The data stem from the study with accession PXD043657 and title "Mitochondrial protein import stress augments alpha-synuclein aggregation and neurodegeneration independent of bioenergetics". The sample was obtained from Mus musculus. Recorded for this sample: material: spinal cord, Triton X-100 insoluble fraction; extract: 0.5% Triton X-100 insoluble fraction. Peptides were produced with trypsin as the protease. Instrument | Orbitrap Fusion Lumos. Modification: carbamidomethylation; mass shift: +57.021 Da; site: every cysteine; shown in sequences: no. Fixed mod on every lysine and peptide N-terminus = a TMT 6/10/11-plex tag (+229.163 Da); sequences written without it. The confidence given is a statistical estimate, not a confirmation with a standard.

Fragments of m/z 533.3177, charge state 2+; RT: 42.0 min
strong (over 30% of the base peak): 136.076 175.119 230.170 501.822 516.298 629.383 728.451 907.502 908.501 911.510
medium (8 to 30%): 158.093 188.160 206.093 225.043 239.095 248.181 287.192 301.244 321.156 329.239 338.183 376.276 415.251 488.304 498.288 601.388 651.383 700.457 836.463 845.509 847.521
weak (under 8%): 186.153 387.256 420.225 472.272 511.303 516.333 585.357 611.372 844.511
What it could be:
#1 GQTLVYR (very strong)
Mods: only the fixed ones
Elemental formula: C45[13C]4H81N12[15N]O13
Backbone bonds with an ion: 6 of 6
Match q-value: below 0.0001
Protein match: Leucine-rich repeat LGI family member 3 (Lgi3, Q8K406)
Protein positions: 534-540
Residues the ladder does not order: none
Peak annotations:
whole tag 230.170
b4 629.383
y1 175.119
b3 516.298
imm. Y 136.076
b5 728.451
y2-NH3 321.156
a4 601.388
y1-NH3 158.093
b2 415.251
a3 488.304
b1 287.192
y2 338.183
a5 700.457
b3-H2O 498.288
y5 651.383
b4-H2O 611.372
a2 387.256
y3-NH3 420.225